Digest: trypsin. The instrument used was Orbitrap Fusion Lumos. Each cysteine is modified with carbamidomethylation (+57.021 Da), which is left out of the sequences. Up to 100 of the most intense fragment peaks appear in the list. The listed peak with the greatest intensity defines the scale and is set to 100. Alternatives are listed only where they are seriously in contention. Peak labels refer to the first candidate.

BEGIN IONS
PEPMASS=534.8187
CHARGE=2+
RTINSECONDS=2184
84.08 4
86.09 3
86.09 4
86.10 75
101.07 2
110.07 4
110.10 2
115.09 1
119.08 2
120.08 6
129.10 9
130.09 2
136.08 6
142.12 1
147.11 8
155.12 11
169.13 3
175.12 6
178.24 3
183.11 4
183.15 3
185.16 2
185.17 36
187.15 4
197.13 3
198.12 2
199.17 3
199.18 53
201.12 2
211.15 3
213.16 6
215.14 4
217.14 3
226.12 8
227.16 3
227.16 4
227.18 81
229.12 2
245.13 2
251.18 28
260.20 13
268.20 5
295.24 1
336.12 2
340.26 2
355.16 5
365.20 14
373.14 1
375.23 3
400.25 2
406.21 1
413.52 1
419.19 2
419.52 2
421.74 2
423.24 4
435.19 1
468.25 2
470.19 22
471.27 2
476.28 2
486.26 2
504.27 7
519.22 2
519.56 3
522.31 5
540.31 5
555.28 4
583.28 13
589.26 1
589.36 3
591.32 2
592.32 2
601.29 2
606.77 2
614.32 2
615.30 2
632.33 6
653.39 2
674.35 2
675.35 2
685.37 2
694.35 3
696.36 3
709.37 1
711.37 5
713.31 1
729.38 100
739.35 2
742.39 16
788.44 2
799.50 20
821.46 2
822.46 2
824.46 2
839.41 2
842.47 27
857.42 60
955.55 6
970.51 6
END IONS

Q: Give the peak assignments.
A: y1 at 147.11, y2 at 260.20, y3 at 375.23, y4 at 504.27, y5 at 632.33, y6 at 729.38, y6++ at 365.20, y7 at 842.47, y7++ at 421.74, y8 at 955.55, b2 at 227.18, b3 at 340.26, y1-H2O at 129.10, y1-NH3 at 130.09, y4-H2O at 486.26, y5-H2O at 614.32, y5-NH3 at 615.30, y6-H2O at 711.37, y7-H2O at 824.46, a2 at 199.18, IP-CO internal at 183.15, PQ-CO internal at 198.12, DL-CO internal at 201.12, IP internal at 211.15, PQ internal at 226.12, DL internal at 229.12, PQE internal at 355.16, QED internal at 373.14, IPQE internal at 468.25, PQED internal at 470.19, PQEDL internal at 583.28, Imm-K-NH3 at 84.08, Imm-L/I at 86.10, Imm-Q at 101.07

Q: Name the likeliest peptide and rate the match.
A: ILIPQEDLK
How sure: very high, 99%

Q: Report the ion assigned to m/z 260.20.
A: The peak at m/z 260.20 belongs to y2, i.e. the last 2 residues (LK), charge 1+.

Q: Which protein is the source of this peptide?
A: TonB-dependent receptor (CTM58_08615, A0A2M8TW07), residues 41 to 49 (shared; other genes: 11).

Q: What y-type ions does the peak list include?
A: y1, y2, y3, y4, y5, y6, y7 and y8.

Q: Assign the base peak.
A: The m/z 729.38 peak is y6, meaning the last 6 residues (PQEDLK), charge 1+.